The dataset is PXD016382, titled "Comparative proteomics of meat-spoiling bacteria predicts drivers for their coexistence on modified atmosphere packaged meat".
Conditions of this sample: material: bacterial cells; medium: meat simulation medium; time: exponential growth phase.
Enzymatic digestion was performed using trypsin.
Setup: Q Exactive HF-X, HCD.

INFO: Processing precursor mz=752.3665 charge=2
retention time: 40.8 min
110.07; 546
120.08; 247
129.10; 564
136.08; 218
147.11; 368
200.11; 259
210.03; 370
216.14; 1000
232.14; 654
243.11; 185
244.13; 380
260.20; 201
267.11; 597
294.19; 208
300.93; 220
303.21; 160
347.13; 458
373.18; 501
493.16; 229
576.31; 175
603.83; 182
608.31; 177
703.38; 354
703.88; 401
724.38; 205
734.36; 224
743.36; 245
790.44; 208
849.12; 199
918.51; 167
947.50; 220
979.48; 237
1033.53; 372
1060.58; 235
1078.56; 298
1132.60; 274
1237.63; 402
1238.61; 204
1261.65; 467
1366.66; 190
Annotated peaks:
232.14 y2+
1237.63 y11+
1366.66 y12+
267.11 b2+
743.36 precursor-H2O++
110.07 imm. H
136.08 imm. Y
Candidate: HEGYEVETVLDGR
Conf.: 90%
Modified residues: none | Chemical formula: C64H98N18O24 | Theoretical neutral mass: 1502.7001 Da | Precursor mass error: +12.2 ppm | Matched intensity: 22% | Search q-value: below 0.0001 | Protein match: Response regulator transcription factor (KII88_01645, A0AB35FXG9) | Protein positions: 23-35 | Organism: Leuconostoc gelidum | Order not shown by the fragments: G3-D11, G12-R13